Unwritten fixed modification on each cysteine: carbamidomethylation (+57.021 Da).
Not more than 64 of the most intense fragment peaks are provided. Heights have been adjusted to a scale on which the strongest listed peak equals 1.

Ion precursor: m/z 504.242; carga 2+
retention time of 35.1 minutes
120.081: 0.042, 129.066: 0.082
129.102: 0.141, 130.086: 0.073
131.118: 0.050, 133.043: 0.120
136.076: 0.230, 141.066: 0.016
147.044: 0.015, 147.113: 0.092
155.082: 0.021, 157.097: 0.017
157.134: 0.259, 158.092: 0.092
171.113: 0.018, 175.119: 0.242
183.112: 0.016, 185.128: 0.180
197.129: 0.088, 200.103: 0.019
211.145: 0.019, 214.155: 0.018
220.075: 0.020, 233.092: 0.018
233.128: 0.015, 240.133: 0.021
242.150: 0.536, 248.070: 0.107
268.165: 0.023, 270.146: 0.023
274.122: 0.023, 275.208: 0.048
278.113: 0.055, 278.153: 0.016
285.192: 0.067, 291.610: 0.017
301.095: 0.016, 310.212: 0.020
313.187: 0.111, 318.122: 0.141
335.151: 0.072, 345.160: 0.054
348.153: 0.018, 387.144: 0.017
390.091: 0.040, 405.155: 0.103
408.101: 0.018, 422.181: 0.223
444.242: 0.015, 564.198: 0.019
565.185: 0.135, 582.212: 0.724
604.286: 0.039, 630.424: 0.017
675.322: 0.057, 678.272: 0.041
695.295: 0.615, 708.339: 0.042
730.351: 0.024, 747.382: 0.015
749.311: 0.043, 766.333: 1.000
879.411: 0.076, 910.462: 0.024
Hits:
1) GAIALCSCR: almost certain, 99%
Mods: only the fixed ones
Chemical formula: C39H70N14O13S2
Calculated monoisotopic mass: 1006.4688 Da
Share of listed intensity explained: 79%
Bonds covered: 7 of 8
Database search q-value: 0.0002
From protein: Ion-translocating oxidoreductase complex subunit B (rnfB, Q73LH0)
Assignments:
129.07 b2
133.04 immonium C(cam)
157.13 AI-CO internal
158.09 y1-NH3
175.12 y1
185.13 AI internal
214.16 a3
220.08 CS-CO internal
242.15 b3
248.07 CS internal
274.12 LC internal
285.19 a4
291.61 y4^2
313.19 b4
318.12 y2-NH3
335.15 y2
345.16 ALC internal
348.15 y5^2
390.09 CSC-H2O internal
405.16 y3-NH3
408.10 CSC internal
422.18 y3
564.20 y4-H2O
565.19 y4-NH3
582.21 y4
678.27 y5-NH3
695.30 y5
749.31 y6-NH3
766.33 y6
879.41 y7

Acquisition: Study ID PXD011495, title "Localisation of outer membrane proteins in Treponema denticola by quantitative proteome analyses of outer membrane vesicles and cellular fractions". Derived from Treponema denticola ATCC 35405. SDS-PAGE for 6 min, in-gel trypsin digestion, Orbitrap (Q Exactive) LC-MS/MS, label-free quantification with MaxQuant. Conditions of this sample: strain: ATCC 35405. Proteins were proteolysed with trypsin. Acquired on Q Exactive.